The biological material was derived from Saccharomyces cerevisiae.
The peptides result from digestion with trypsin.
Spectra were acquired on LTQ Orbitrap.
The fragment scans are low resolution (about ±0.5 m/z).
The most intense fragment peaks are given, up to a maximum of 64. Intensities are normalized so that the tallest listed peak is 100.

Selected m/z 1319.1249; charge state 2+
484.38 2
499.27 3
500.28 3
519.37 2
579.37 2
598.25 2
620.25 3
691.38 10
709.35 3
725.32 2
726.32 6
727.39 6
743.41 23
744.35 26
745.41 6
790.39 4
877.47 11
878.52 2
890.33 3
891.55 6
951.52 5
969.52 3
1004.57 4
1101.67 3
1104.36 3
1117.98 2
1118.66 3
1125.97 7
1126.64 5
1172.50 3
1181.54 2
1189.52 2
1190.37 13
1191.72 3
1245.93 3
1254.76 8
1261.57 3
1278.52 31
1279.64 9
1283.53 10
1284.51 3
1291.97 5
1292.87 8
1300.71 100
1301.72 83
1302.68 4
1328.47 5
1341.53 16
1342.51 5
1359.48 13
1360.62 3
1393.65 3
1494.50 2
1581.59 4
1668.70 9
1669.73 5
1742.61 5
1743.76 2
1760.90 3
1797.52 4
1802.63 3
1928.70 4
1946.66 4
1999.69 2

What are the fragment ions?
519.37 y(5), 620.25 y(6), 691.38 y(7), 790.39 y(8), 877.47 y(9), 1104.36 y(11), 1191.72 y(12), 1278.52 y(13), 1393.65 y(14), 1494.50 y(15), 1581.59 y(16), 1668.70 y(17), 1125.97 y(23)²⁺, 1190.37 y(24)²⁺, 1254.76 y(25)²⁺, 484.38 b(4), 969.52 b(9), 1359.48 b(13), 1760.90 b(17), 1261.57 y(13)-NH3, 579.37 b(5)-H2O, 951.52 b(9)-H2O, 1341.53 b(13)-H2O, 1742.61 b(17)-H2O, 1928.70 b(19)-H2O, 878.52 y(9) iso1, 1279.64 y(13) iso1, 1360.62 b(13) iso1, 1669.73 y(17) iso1

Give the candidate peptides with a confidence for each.
EEKPIGSVESSTDSSNISVATSGNNK
Confidence in the match: confident, 99%
Could also be: -